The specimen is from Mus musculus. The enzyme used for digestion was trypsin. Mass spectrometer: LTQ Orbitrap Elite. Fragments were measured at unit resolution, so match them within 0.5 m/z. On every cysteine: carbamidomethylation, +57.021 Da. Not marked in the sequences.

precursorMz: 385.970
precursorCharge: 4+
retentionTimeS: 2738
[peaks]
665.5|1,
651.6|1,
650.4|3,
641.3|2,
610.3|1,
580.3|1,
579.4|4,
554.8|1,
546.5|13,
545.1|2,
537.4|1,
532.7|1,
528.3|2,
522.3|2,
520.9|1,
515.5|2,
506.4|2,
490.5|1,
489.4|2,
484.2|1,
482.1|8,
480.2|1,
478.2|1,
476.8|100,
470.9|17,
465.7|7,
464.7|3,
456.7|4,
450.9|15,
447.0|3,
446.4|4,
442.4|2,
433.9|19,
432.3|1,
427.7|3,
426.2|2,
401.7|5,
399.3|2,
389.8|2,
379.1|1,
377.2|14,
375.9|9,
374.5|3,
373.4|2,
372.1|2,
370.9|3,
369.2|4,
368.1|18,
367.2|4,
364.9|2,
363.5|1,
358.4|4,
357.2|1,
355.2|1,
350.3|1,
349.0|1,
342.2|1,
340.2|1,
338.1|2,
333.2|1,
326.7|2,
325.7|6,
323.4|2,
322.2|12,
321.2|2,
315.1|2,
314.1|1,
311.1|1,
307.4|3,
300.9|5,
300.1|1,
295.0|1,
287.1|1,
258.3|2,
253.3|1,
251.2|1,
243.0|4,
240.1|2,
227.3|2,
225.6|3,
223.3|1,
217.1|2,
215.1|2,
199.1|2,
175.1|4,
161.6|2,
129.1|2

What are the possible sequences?
LERLEHLAEKFR (confident)

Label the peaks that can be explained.
175.1: y1, 215.1: a2, 322.2: y2, 325.7: y5^2+, 375.9: y9-H2O^3+ or y9-NH3^3+, 433.9: y10^3+, 446.4: b7^2+, 450.9: y7^2+, 476.8: y11^3+, 482.1: b8^2+, 546.5: b9^2+, 579.4: y4, 580.3: y4 isotope, 650.4: y5, 651.6: y5 isotope

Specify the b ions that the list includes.
b7, b8 and b9.